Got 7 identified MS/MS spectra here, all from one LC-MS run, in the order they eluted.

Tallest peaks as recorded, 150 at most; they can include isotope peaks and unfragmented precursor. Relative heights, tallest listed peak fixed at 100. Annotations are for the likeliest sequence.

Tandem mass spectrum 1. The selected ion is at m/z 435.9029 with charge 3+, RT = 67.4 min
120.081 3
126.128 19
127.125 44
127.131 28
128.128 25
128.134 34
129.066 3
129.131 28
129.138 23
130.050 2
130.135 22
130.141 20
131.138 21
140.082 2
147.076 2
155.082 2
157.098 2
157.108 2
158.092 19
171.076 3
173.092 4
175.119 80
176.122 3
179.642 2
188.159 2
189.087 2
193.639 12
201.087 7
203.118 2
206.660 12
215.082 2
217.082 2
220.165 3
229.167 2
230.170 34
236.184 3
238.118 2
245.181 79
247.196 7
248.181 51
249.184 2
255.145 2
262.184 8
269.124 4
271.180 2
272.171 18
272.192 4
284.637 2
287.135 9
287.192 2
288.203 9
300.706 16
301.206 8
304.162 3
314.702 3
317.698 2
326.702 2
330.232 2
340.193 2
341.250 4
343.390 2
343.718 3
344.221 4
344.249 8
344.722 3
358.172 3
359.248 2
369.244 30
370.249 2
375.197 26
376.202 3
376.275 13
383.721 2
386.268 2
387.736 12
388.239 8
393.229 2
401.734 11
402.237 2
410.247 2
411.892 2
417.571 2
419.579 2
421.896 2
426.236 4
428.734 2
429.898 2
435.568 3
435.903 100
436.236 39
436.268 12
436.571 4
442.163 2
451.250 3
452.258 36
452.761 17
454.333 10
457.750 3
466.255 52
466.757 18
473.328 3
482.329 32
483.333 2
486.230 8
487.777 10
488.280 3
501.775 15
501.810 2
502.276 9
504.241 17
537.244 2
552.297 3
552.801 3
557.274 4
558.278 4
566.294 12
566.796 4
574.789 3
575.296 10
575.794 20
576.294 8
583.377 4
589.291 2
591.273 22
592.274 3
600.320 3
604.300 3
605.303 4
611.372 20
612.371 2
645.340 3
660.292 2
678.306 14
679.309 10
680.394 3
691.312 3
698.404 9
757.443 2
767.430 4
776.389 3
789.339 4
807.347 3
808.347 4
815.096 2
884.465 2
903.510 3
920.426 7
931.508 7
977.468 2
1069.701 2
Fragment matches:
175.119,y1 +R
304.162,y2 +E
375.197,y3 +A
504.241,y4 +E
591.273,y5 +S
678.306,y6 +S
807.347,y7 +E
920.426,y8 +L
386.268,b1 +[TMT6plex]-R
193.639,b1++
314.702,b3++ +LE
401.734,b5++ +SS
931.508,b6 +E
466.255,b6++
501.775,b7++ +A
566.294,b8++ +E
157.108,y1-H2O
158.092,y1-NH3
287.135,y2-NH3
358.172,y3-NH3
486.230,y4-H2O
660.292,y6-H2O
789.339,y7-H2O
482.329,b2-NH3
611.372,b3-NH3
698.404,b4-NH3
903.510,a6
429.898,prec-H2O+++
435.903,prec+++
173.092,internal EA-CO
189.087,internal ES-CO
201.087,internal EA
217.082,internal ES
230.170,cleaved tag
126.128,reporter ion
127.125,reporter ion
127.131,reporter ion
128.128,reporter ion
128.134,reporter ion
129.131,reporter ion
129.138,reporter ion
130.135,reporter ion
130.141,reporter ion
131.138,reporter ion
176.122,y1 isotope
376.202,y3 isotope
402.237,b5++ isotope
436.236,prec+++ isotope
436.571,prec+++ 2nd isotope
466.757,b6++ isotope
483.333,b2-NH3 isotope
502.276,b7++ isotope
566.796,b8++ isotope
592.274,y5 isotope
612.371,b3-NH3 isotope
679.309,y6 isotope
Proposed sequence: [TMT6plex]-RLESSEAER 0.99
Bond coverage: 8 of 8; Neutral mass: 1304.687 Da

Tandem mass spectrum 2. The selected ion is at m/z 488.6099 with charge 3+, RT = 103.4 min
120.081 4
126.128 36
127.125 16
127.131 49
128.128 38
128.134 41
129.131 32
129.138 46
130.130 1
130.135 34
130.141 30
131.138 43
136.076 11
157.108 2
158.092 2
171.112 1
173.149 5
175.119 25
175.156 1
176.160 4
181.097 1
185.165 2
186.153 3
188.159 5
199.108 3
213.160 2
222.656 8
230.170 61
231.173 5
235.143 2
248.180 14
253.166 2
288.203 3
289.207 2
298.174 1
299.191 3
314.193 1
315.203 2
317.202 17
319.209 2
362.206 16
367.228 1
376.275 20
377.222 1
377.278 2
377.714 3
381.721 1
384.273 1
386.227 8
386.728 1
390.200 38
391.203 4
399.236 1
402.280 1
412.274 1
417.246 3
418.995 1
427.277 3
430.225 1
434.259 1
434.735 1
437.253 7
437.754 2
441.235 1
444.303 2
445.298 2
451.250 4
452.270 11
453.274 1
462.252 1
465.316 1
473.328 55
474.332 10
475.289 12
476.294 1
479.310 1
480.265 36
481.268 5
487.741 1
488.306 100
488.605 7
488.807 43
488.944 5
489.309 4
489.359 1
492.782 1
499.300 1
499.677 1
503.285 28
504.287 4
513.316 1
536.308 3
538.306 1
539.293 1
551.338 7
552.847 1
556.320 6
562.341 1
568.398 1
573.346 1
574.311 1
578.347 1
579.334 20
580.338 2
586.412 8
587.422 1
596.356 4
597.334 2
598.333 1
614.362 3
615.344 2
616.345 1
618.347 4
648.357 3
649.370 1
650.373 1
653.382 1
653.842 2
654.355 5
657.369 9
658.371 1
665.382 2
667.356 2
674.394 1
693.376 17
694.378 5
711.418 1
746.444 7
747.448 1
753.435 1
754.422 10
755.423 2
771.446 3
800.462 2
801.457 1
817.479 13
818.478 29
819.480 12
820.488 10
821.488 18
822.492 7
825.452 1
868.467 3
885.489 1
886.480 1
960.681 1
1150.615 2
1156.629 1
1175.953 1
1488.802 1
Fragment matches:
175.119,y1 +R
444.303,y3 +LR
222.656,y3++
573.346,y4 +E
674.394,y5 +T
771.446,y6 +P
386.227,y6++
885.489,y7 +N
492.782,y8++ +V
574.311,y9++ +Y
317.202,b1 +[TMT6plex]-S
480.265,b2 +Y
579.334,b3 +V
693.376,b4 +N
157.108,y1-H2O
158.092,y1-NH3
314.193,y2-NH3
427.277,y3-NH3
556.320,y4-NH3
657.369,y5-NH3
753.435,y6-H2O
754.422,y6-NH3
377.222,y6-H2O++
377.714,y6-NH3++
868.467,y7-NH3
434.735,y7-NH3++
462.252,b2-H2O
452.270,a2
551.338,a3
665.382,a4
399.236,internal ELR
441.235,internal PTEL
597.334,internal PTELR
136.076,immonium Y
230.170,cleaved tag
126.128,reporter ion
127.125,reporter ion
127.131,reporter ion
128.128,reporter ion
128.134,reporter ion
129.131,reporter ion
129.138,reporter ion
130.130,reporter ion
130.135,reporter ion
130.141,reporter ion
131.138,reporter ion
231.173,cleaved tag isotope
386.728,y6++ isotope
453.274,a2 isotope
481.268,b2 isotope
580.338,b3 isotope
598.333,internal PTELR isotope
658.371,y5-NH3 isotope
694.378,b4 isotope
755.423,y6-NH3 isotope
Proposed sequence: [TMT6plex]-SYVNPTELRR 0.99
Bond coverage: 8 of 9; Neutral mass: 1462.808 Da

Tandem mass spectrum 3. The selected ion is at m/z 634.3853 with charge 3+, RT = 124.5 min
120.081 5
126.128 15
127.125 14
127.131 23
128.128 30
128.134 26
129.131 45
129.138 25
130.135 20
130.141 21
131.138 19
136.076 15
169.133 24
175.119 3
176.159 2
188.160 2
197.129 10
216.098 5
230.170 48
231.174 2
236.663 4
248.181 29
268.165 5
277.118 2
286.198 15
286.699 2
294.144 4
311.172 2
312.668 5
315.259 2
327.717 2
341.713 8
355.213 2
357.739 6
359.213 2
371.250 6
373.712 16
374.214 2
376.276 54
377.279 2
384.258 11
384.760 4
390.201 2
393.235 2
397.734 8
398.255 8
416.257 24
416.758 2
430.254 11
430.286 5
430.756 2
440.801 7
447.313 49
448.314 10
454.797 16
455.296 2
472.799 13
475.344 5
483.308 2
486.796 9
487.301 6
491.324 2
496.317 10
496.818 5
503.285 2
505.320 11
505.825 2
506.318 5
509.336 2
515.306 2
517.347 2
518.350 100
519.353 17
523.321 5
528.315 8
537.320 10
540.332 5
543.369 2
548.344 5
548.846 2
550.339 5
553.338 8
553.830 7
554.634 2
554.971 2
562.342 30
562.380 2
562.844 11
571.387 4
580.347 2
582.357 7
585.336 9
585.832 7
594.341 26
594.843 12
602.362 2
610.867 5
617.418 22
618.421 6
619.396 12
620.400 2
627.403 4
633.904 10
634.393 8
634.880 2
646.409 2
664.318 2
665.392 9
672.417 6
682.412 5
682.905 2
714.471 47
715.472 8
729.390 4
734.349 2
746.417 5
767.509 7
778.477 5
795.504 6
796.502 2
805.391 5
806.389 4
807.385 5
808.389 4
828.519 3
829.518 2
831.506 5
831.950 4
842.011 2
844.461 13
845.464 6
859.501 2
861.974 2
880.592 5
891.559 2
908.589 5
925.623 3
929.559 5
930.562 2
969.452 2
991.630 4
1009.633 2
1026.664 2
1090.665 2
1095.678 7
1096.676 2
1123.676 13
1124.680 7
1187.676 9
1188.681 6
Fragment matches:
376.276,y1 +K[TMT6plex]
447.313,y2 +A
518.350,y3 +A
617.418,y4 +V
714.471,y5 +P
357.739,y5++
828.519,y6 +N
929.559,y7 +T
746.417,b4
373.712,b4++
859.501,b5 +I
430.254,b5++
486.796,b6++ +L
537.320,b7++ +T
1187.676,b8 +N
594.341,b8++
430.286,y2-NH3
582.357,b3-NH3
729.390,b4-NH3
795.504,b5-CH4SO
908.589,b6-CH4SO
1009.633,b7-CH4SO
528.315,b7-H2O++
1123.676,b8-CH4SO
585.336,b8-H2O++
571.387,a3
831.506,a5
169.133,internal PV-CO
197.129,internal PV
216.098,internal TN
268.165,internal PVA
311.172,internal NPV
374.214,internal M[Oxidation]IL
230.170,cleaved tag
126.128,reporter ion
127.125,reporter ion
127.131,reporter ion
128.128,reporter ion
128.134,reporter ion
129.131,reporter ion
129.138,reporter ion
130.135,reporter ion
130.141,reporter ion
131.138,reporter ion
231.174,cleaved tag isotope
377.279,y1 isotope
430.756,b5++ isotope
448.314,y2 isotope
487.301,b6++ isotope
519.353,y3 isotope
594.843,b8++ isotope
618.421,y4 isotope
715.472,y5 isotope
796.502,b5-CH4SO isotope
829.518,y6 isotope
930.562,y7 isotope
1124.680,b8-CH4SO isotope
1188.681,b8 isotope
Proposed sequence: [TMT6plex]-RNVM[Oxidation]ILTNPVAAK[TMT6plex] 0.99
Bond coverage: 9 of 12; Neutral mass: 1900.134 Da

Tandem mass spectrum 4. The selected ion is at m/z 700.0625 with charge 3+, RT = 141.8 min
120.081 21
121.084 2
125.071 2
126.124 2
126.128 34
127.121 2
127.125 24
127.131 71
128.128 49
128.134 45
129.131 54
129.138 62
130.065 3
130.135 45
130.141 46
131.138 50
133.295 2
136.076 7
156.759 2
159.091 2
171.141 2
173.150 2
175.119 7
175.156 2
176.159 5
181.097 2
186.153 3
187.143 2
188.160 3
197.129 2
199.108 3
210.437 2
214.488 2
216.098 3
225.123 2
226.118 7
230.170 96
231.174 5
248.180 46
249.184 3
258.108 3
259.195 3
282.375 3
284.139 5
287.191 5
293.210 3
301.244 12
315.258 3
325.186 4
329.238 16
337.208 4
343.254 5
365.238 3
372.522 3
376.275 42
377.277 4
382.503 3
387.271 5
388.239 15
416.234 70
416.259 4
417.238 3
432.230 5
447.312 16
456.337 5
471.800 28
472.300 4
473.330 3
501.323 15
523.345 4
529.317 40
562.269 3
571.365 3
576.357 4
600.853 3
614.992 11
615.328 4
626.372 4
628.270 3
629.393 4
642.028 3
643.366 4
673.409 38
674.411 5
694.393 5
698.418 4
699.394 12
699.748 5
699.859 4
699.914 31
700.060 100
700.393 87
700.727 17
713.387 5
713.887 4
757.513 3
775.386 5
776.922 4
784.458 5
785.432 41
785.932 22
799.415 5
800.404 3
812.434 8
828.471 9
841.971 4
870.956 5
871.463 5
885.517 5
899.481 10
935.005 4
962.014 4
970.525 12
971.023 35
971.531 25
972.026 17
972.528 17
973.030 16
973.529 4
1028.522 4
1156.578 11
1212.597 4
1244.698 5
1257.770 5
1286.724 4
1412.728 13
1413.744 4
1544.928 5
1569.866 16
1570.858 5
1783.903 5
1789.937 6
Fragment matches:
376.275,y1 +K[TMT6plex]
447.312,y2 +A
576.357,y3 +E
673.409,y4 +P
337.208,y4++
471.800,y6++ +LR
1286.724,y9 +SQE
1569.866,y11 +PW
785.432,y11++
841.971,y12++ +I
287.191,b1 +[TMT6plex]-G
416.234,b2 +E
529.317,b3 +I
626.372,b4 +P
899.481,b6 +WS
1156.578,b8 +QE
713.387,b10++ +LR
776.922,y11-NH3++
259.195,a1
388.239,a2
501.323,a3
700.060,prec+++
216.098,internal SQ
258.108,internal QE
284.139,internal PW
628.270,internal PWSQE
159.091,immonium W
230.170,cleaved tag
126.124,reporter ion
126.128,reporter ion
127.121,reporter ion
127.125,reporter ion
127.131,reporter ion
128.128,reporter ion
128.134,reporter ion
129.131,reporter ion
129.138,reporter ion
130.135,reporter ion
130.141,reporter ion
131.138,reporter ion
231.174,cleaved tag isotope
377.277,y1 isotope
417.238,b2 isotope
472.300,y6++ isotope
674.411,y4 isotope
700.393,prec+++ isotope
700.727,prec+++ 2nd isotope
713.887,b10++ isotope
785.932,y11++ isotope
1570.858,y11 isotope
Proposed sequence: [TMT6plex]-GEIPWSQELRPEAK[TMT6plex] 0.99
Bond coverage: 11 of 13; Neutral mass: 2097.166 Da

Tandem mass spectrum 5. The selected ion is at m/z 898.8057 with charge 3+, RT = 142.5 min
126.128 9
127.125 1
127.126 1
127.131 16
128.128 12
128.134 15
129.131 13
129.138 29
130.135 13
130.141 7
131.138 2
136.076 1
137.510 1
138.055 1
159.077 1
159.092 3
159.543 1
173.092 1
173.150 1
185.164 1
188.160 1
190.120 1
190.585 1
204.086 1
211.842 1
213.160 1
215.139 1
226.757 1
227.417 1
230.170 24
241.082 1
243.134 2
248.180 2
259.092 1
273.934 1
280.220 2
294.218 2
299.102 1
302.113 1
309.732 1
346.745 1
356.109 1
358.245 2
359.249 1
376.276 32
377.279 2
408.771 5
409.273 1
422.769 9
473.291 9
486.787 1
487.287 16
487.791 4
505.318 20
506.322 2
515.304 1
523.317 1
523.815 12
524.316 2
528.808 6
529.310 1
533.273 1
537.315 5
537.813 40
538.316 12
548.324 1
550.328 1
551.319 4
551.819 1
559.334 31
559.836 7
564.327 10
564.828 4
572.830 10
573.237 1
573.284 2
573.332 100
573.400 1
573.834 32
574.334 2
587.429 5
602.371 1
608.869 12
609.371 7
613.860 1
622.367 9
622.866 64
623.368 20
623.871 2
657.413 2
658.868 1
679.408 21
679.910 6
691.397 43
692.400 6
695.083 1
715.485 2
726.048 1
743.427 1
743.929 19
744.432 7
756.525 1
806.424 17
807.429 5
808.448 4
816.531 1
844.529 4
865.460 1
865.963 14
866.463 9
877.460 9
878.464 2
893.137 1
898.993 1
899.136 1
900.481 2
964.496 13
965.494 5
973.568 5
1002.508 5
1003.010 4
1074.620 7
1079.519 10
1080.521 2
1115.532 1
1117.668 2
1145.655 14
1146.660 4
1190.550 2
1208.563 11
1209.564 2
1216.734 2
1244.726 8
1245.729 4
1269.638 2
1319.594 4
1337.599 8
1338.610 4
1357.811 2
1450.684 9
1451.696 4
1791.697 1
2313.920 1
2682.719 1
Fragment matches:
376.276,y1 +K[TMT6plex]
505.318,y2 +E
691.397,y3 +W
806.424,y4 +D
877.460,y5 +A
964.496,y6 +S
1079.519,y7 +D
1208.563,y8 +E
1337.599,y9 +E
1450.684,y10 +L
587.429,b1 +[TMT6plex]-K[TMT6plex]
294.218,b1++
715.485,b2 +Q
358.245,b2++
844.529,b3 +E
422.769,b3++
973.568,b4 +E
487.287,b4++
1074.620,b5 +T
537.813,b5++
1145.655,b6 +A
573.332,b6++
1244.726,b7 +V
622.866,b7++
1357.811,b8 +L
679.408,b8++
743.929,b9++ +E
808.448,b10++ +E
865.963,b11++ +D
1002.508,b14++ +SAD
1190.550,y8-H2O
1319.594,y9-H2O
528.808,b5-H2O++
564.327,b6-H2O++
613.860,b7-H2O++
900.481,b12-H2O++
816.531,a3
1117.668,a6
1216.734,a7
893.137,prec-NH3+++
159.077,internal SA
173.092,internal TA
185.164,internal VL-CO
213.160,internal VL
215.139,internal LE-CO
241.082,internal EE-H2O
243.134,internal LE
259.092,internal EE
302.113,internal DW
159.092,immonium W
230.170,cleaved tag
126.128,reporter ion
127.125,reporter ion
127.126,reporter ion
127.131,reporter ion
128.128,reporter ion
128.134,reporter ion
129.131,reporter ion
129.138,reporter ion
130.135,reporter ion
130.141,reporter ion
131.138,reporter ion
377.279,y1 isotope
487.791,b4++ isotope
506.322,y2 isotope
529.310,b5-H2O++ isotope
538.316,b5++ isotope
564.828,b6-H2O++ isotope
573.834,b6++ isotope
574.334,b6++ 2nd isotope
623.368,b7++ isotope
623.871,b7++ 2nd isotope
679.910,b8++ isotope
692.400,y3 isotope
744.432,b9++ isotope
807.429,y4 isotope
866.463,b11++ isotope
878.464,y5 isotope
965.494,y6 isotope
1003.010,b14++ isotope
1080.521,y7 isotope
1146.660,b6 isotope
1209.564,y8 isotope
1245.729,b7 isotope
1338.610,y9 isotope
1451.696,y10 isotope
Proposed sequence: [TMT6plex]-K[TMT6plex]QEETAVLEEDSADWEK[TMT6plex] 0.99
Bond coverage: 16 of 16; Neutral mass: 2693.395 Da

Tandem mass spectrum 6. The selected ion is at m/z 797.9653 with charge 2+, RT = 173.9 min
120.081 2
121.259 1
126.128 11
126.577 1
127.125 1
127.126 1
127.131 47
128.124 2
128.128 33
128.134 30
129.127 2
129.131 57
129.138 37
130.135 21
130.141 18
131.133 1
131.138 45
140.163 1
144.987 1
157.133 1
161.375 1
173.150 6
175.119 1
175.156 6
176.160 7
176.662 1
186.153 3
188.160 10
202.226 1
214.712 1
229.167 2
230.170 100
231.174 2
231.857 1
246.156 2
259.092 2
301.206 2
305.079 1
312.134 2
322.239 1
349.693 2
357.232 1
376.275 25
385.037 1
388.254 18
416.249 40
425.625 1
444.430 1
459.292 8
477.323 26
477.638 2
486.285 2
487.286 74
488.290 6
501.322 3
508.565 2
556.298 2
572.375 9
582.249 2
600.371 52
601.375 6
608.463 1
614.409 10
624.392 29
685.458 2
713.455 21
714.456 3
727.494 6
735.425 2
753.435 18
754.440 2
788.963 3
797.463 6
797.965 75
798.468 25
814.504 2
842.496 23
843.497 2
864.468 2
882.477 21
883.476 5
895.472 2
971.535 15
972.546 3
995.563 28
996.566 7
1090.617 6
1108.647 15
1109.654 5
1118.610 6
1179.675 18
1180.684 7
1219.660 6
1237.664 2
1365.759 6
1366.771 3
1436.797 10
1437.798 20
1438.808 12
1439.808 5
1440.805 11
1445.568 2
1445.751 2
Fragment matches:
376.275,y1 +K[TMT6plex]
477.323,y2 +T
624.392,y3 +F
753.435,y4 +E
882.477,y5 +E
995.563,y6 +I
1108.647,y7 +I
1179.675,y8 +A
416.249,b1 +[TMT6plex]-W
487.286,b2 +A
600.371,b3 +I
713.455,b4 +I
842.496,b5 +E
971.535,b6 +E
1118.610,b7 +F
1219.660,b8 +T
735.425,y4-H2O
864.468,y5-H2O
388.254,a1
459.292,a2
572.375,a3
685.458,a4
814.504,a5
1090.617,a7
788.963,prec-H2O++
797.965,prec++
259.092,internal EE
120.081,immonium F
230.170,cleaved tag
126.128,reporter ion
127.125,reporter ion
127.126,reporter ion
127.131,reporter ion
128.124,reporter ion
128.128,reporter ion
128.134,reporter ion
129.127,reporter ion
129.131,reporter ion
129.138,reporter ion
130.135,reporter ion
130.141,reporter ion
131.133,reporter ion
131.138,reporter ion
231.174,cleaved tag isotope
488.290,b2 isotope
601.375,b3 isotope
714.456,b4 isotope
754.440,y4 isotope
798.468,prec++ isotope
843.497,b5 isotope
883.476,y5 isotope
972.546,b6 isotope
996.566,y6 isotope
1109.654,y7 isotope
1180.684,y8 isotope
Proposed sequence: [TMT6plex]-WAIIEEFTK[TMT6plex] 0.99
Bond coverage: 8 of 8; Neutral mass: 1593.916 Da
Another precursor seems to contribute: [TMT6plex]-ALSILQNVTAEQPYFIEAR/3 at m/z 798.11, with y1 175.119, y2 246.156, b3 501.322, b4 614.409, b5 727.494, y7 895.472

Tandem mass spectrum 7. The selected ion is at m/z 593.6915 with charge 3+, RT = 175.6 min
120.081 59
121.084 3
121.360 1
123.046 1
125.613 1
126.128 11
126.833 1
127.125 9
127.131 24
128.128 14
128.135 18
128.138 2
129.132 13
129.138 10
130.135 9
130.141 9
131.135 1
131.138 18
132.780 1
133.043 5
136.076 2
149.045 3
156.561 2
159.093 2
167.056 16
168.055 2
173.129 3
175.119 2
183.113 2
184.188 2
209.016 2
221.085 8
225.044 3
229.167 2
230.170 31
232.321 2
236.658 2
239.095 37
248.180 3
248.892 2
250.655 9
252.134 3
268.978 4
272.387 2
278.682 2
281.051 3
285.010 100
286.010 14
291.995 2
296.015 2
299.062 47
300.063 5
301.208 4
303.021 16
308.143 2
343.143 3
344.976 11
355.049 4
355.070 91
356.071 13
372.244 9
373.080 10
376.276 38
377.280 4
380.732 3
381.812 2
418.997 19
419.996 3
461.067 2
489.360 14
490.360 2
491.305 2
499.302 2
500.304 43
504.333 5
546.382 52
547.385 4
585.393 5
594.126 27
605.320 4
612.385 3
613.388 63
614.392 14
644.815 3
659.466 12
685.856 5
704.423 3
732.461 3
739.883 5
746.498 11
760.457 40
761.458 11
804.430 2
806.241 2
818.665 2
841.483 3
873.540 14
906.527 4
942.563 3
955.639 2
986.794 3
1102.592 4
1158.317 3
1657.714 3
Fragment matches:
376.276,y1 +K[TMT6plex]
489.360,y2 +L
546.382,y3 +G
659.466,y4 +L
746.498,y5 +S
906.527,y6 +C[Carbamidomethyl]
704.423,y10++
301.208,b1 +[TMT6plex]-A
372.244,b2 +A
500.304,b3 +Q
613.388,b4 +L
760.457,b5 +F
873.540,b6 +L
1102.592,b8-H2O
585.393,a4
732.461,a5
120.081,immonium F
133.043,immonium C(cam)
230.170,cleaved tag
126.128,reporter ion
127.125,reporter ion
127.131,reporter ion
128.128,reporter ion
128.135,reporter ion
128.138,reporter ion
129.132,reporter ion
129.138,reporter ion
130.135,reporter ion
130.141,reporter ion
131.135,reporter ion
131.138,reporter ion
121.084,immonium F isotope
377.280,y1 isotope
490.360,y2 isotope
547.385,y3 isotope
614.392,b4 isotope
761.458,b5 isotope
Proposed sequence: [TMT6plex]-AAQLFLC[Carbamidomethyl]SLGLK[TMT6plex] 0.99
Bond coverage: 11 of 11; Neutral mass: 1778.053 Da

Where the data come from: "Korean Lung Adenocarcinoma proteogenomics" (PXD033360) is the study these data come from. The origin of the sample is Homo sapiens. Recorded for this sample: material: lung tissue; clinical group: never-smoker lung adenocarcinoma without EGFR or ALK alteration; extract: tryptic peptides, high-pH reversed-phase fraction, global proteome; fraction: 16. Protein digestion was performed with trypsin. These are HCD spectra acquired on Q Exactive.